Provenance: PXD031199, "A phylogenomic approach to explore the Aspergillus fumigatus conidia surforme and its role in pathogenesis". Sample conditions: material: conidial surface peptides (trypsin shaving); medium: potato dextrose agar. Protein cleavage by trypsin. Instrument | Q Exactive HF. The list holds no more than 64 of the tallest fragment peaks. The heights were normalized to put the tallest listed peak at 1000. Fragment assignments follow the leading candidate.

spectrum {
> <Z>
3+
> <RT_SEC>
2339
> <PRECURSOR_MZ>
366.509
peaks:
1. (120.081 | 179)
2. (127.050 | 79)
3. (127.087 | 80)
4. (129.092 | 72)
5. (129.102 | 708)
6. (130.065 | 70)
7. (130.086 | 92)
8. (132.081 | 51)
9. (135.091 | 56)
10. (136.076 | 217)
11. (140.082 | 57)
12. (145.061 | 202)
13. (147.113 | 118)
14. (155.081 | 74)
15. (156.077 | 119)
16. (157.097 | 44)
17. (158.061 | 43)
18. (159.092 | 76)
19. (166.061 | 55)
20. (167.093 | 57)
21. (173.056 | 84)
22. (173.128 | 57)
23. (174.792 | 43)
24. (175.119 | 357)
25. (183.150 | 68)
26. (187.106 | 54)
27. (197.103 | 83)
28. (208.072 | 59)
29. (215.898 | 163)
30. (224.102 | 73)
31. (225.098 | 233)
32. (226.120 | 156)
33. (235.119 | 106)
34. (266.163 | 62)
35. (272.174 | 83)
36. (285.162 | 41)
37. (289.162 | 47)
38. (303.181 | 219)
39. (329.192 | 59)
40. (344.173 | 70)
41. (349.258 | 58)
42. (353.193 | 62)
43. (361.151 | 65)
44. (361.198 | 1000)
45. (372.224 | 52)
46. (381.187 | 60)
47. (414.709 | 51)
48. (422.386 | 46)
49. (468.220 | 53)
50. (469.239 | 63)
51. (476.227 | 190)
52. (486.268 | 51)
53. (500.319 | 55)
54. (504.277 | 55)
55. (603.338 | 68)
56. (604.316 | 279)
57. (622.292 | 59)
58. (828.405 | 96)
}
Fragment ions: 175.119 y1, 361.198 y2, 476.227 y3, 604.316 y4, 828.405 y6, 414.709 y6 2+, 173.056 b2, 622.292 b6, 344.173 y2-NH3, 145.061 a2, 353.193 internal SHK, 381.187 internal HKD, 468.220 internal SHKD, 159.092 imm(W)
Best match: DGPSHKDWR
Probability correct: 99%
Mods: none | Molecular formula: C47H68N16O15 | Monoisotopic mass: 1096.5050 Da | Matched intensity: 38% | Bond coverage: 6 of 8 | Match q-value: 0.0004 | Protein match: Glyceraldehyde-3-phosphate dehydrogenase (AnigIFM63604_009208, A0A9W6EET6) | Peptide ends: one end was not made by the enzyme | Residues whose order the peaks leave open: D1-G2, S4-H5